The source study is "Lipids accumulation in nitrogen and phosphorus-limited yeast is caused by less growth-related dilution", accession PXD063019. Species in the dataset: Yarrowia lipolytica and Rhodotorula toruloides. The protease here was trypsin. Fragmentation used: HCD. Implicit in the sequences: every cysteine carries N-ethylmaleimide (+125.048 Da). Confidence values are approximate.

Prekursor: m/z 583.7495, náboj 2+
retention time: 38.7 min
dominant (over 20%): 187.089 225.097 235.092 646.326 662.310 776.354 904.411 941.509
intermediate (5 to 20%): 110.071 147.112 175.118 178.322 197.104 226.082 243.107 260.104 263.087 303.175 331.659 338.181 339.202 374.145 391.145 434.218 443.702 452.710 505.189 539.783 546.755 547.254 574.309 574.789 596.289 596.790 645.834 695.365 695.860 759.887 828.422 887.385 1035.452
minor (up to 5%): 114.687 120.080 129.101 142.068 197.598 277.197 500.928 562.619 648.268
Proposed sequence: MMQNPMMQR
Confidence in the match: 0.99
Modifications: none; Elemental formula: C45H79N15O13S4; Precursor error: -1.7 ppm; Matched intensity: 55%; Cleavages seen: 7 of 8; Source protein: BY PROTMAP: gi|472581914|gb|EMS19622.1| tetratricopeptide repeat containing protein [Rhodosporidium toruloides NP11] gi|647394959|emb|CDR36195.1| RHTO0S01e16336g1_1 [Rhodosporidium toruloides] (FGENESH: predicted gene_1.747, A0A0K3CCJ5); Taxon: Rhodotorula toruloides; Observed mass: 1165.484 Da
What each peak is:
175.118 → y1
303.175 → y2
434.218 → y3
662.310 → y5
331.659 → y5++
776.354 → y6
904.411 → y7
452.710 → y7++
1035.452 → y8
263.087 → b2
391.145 → b3
505.189 → b4
887.385 → y7-NH3
235.092 → a2
243.107 → internal QN
260.104 → internal MQ